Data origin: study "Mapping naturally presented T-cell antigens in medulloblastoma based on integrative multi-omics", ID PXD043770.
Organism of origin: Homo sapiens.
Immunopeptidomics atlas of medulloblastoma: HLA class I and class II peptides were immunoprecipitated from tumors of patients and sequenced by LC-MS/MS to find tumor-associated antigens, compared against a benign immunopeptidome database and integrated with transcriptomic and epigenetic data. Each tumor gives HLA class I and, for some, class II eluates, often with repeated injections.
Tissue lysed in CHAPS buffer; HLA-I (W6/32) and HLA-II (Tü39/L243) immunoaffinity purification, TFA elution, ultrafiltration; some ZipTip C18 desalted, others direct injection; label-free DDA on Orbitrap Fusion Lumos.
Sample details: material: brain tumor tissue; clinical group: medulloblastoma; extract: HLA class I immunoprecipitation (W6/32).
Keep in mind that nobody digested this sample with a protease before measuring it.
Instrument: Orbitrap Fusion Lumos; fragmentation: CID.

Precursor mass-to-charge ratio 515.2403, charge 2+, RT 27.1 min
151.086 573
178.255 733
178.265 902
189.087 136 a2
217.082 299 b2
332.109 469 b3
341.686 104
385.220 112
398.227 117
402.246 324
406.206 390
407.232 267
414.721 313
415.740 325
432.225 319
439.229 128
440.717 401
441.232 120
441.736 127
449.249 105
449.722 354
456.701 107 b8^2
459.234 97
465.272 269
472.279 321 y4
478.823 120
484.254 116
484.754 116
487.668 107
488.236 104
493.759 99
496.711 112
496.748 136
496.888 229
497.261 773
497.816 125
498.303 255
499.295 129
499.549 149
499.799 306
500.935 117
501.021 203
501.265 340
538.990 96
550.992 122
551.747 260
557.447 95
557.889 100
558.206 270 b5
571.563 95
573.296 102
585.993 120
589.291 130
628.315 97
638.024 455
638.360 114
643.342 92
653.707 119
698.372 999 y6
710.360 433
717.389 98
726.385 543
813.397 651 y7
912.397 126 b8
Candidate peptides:
1) SEDPEPKEV [firm, 99%]
Calculated monoisotopic mass: 1028.4662 Da | Precursor mass error: -0.2 ppm | Intensity explained: 21% | Cleavages seen: 4 of 8 | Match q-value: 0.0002 | Source protein: Receptor-type tyrosine-protein phosphatase S (PTPRS, Q13332) | Taxon: Homo sapiens | Neutral mass: 1028.466 Da | Stretches of unproven order: S1-E2, P4-E5, P6-E8